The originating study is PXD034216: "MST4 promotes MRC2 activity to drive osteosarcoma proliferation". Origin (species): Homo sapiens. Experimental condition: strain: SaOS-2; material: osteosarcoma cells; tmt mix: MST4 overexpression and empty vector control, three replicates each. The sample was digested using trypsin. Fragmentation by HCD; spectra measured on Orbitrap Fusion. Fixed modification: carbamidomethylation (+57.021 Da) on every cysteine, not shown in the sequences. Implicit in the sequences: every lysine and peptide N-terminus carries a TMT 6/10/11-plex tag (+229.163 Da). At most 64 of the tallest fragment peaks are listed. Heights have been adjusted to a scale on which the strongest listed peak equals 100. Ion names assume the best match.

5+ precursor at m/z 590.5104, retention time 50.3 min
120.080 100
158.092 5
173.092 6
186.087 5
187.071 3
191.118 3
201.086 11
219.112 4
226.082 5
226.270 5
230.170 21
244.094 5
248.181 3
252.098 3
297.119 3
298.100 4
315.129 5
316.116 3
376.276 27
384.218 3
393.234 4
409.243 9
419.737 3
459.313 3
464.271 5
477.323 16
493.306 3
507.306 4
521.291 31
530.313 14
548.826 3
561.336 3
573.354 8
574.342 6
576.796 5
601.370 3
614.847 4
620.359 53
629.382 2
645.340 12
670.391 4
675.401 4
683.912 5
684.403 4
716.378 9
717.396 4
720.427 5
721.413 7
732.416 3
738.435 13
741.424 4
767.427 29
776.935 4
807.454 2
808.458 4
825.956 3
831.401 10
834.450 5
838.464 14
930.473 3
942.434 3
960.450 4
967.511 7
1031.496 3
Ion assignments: 120.080 = Imm-F, 158.092 = int(NA-CO), 173.092 = int(AE-CO), 186.087 = int(NA), 187.071 = int(DA), 191.118 = int(FA-CO), 201.086 = int(AE), 219.112 = int(FA), 226.082 = int(EN-H2O), 230.170 = whole tag, 244.094 = int(EN), 297.119 = int(AEN-H2O), 315.129 = int(AEN), 316.116 = int(AED), 376.276 = y1, 393.234 = b1, 459.313 = y2-H2O, 464.271 = b2, 477.323 = y2, 521.291 = b3, 530.313 = int(DGK), 573.354 = y3-H2O, 574.342 = y3-NH3, 620.359 = b4, 629.382 = int(GKDV), 645.340 = int(DGKD), 675.401 = y8-NH3 2+, 683.912 = y8 2+, 720.427 = y4-H2O, 721.413 = y4-NH3, 732.416 = y9-H2O 2+, 738.435 = y4, 741.424 = y9 2+, 767.427 = b5, 776.935 = y10 2+, 834.450 = y11 2+, 838.464 = b6, 967.511 = b7
Likeliest peptide: YAGVFAENAEDADGKDVFNTK
Match confidence: 99%
Formula: C123[13C]12H205N28[15N]3O42; Intensity explained: 81%; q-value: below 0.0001; From protein: C1GALT1-specific chaperone 1 (C1GALT1C1, Q96EU7); Species: Homo sapiens